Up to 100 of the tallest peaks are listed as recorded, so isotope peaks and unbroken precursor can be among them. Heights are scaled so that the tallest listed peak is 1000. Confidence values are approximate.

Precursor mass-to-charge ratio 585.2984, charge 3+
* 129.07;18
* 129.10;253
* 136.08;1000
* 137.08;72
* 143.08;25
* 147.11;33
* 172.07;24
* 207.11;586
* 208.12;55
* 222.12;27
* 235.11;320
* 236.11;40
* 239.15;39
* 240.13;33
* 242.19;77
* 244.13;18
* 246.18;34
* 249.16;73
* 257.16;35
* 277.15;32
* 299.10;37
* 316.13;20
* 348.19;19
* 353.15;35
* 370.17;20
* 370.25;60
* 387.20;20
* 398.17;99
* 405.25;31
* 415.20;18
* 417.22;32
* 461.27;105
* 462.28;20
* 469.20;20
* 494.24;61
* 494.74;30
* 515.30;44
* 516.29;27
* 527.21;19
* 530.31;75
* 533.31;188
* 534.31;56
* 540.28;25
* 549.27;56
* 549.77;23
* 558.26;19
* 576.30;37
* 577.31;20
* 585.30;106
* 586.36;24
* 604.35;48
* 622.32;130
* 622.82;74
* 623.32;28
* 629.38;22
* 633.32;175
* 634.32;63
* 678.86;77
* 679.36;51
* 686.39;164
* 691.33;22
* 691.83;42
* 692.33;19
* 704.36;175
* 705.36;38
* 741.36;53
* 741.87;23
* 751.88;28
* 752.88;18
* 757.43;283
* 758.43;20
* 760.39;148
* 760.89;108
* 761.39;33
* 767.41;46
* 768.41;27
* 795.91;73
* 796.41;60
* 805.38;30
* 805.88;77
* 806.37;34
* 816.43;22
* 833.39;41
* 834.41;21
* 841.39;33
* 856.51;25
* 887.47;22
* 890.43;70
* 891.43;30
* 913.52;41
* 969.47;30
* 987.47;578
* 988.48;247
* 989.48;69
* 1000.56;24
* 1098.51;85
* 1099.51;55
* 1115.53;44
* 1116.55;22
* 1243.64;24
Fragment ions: 147.11: y1 +K; 246.18: y2 +V; 461.27: y4 +SQ; 576.30: y5 +D; 633.32: y6 +G; 704.36: y7 +A; 833.39: y8 +E; 890.43: y9 +G; 987.47: y10 +P; 494.24: y10^2; 1115.53: y11 +Q; 1243.64: y12 +K; 622.32: y12^2; 678.86: y13^2 +L; 760.39: y14^2 +Y; 795.91: y15^2 +A; 235.11: b2 +YA; 398.17: b3 +Y; 767.41: b6 +LKQ; 129.10: y1-H2O; 1098.51: y11-NH3; 549.27: y11-H2O^2; 751.88: y14-NH3^2; 207.11: a2; 370.17: a3; 585.30: precursor^3; 129.07: int. AG; 242.19: int. LK; 249.16: int. YL-CO; 257.16: int. KQ; 277.15: int. YL; 348.19: int. AYL; 370.25: int. LKQ; 405.25: int. YLK; 527.21: int. PGEAGD; 533.31: int. YLKQ; 136.08: immonium Y; 137.08: immonium Y 13C; 208.12: a2 13C; 236.11: b2 13C; 462.28: y4 13C; 494.74: y10^2 13C; 534.31: int. YLKQ 13C; 549.77: y11-H2O^2 13C; 622.82: y12^2 13C; 623.32: y12^2 13C2; 634.32: y6 13C; 679.36: y13^2 13C; 705.36: y7 13C; 760.89: y14^2 13C; 761.39: y14^2 13C2; 768.41: b6 13C; 796.41: y15^2 13C; 891.43: y9 13C; 988.48: y10 13C; 989.48: y10 13C2; 1099.51: y11-NH3 13C
Shortlist:
1. YAYLKQPGEAGDSQVK | 99%
Modified residues: none
Chemical formula: C78H120N20O26
Calculated monoisotopic mass: 1752.8683 Da
Bonds covered: 14 of 15
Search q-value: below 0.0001
Neutral mass: 1752.873 Da

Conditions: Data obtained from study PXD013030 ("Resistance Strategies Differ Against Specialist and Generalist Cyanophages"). Conditions of this sample: organism: Synechococcus; treatment: cyanophage infection. The proteins underwent trypsin digestion. MS/MS on Q Exactive, fragmentation by HCD.